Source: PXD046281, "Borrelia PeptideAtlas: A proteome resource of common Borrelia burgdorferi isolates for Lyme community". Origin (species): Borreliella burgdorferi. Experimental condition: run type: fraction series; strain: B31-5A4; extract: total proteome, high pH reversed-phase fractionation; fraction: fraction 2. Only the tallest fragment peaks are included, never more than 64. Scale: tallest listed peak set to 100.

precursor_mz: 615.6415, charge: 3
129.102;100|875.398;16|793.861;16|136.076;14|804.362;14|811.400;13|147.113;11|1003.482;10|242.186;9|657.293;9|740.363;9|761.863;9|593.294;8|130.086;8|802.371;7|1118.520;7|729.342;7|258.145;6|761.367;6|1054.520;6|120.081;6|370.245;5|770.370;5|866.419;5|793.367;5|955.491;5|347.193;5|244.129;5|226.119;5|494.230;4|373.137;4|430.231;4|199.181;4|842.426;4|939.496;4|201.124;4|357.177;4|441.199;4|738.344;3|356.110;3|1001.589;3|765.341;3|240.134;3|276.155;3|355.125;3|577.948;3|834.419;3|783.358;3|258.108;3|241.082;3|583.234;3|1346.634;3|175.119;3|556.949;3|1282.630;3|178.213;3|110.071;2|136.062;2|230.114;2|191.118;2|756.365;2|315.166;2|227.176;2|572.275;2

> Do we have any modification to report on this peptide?
Yes, list oxidation on M12.

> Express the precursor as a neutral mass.
Evaluating 3 × (m/z − 1.00728) gives 1843.903 Da.

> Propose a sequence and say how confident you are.
LKQEDIDKAFYM(ox)AEK 0.99

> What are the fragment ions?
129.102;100 y1-H2O|875.398;16 y7|793.861;16 y13-NH3²⁺|136.076;14 imm Y|804.362;14 y6|811.400;13 y7-CH4SO|147.113;11 y1|1003.482;10 none|242.186;9 b2|657.293;9 y5|740.363;9 y6-CH4SO|761.863;9 none|593.294;8 y5-CH4SO|130.086;8 y1-NH3|802.371;7 y13²⁺|1118.520;7 y9|729.342;7 y12-H2O²⁺|258.145;6 y2-H2O|761.367;6 none|1054.520;6 y9-CH4SO|120.081;6 imm F|370.245;5 b3|770.370;5 y13-CH4SO²⁺|866.419;5 y14²⁺|793.367;5 y13-H2O²⁺|955.491;5 none|347.193;5 y3|244.129;5 internal DK|226.119;5 none|494.230;4 y4|373.137;4 internal QED|430.231;4 y4-CH4SO|199.181;4 none|842.426;4 b7|939.496;4 y8-CH4SO|201.124;4 none|357.177;4 none|441.199;4 none|738.344;3 y12²⁺|356.110;3 none|1001.589;3 none|765.341;3 none|240.134;3 none|276.155;3 y2|355.125;3 internal QED-H2O|577.948;3 y14³⁺|834.419;3 y14-CH4SO²⁺|783.358;3 none|258.108;3 internal QE|241.082;3 none|583.234;3 none|1346.634;3 y11|175.119;3 none|556.949;3 none|1282.630;3 y11-CH4SO|178.213;3 none|110.071;2 none|136.062;2 none|230.114;2 internal QE-CO|191.118;2 none|756.365;2 none|315.166;2 internal DKA|227.176;2 none|572.275;2 none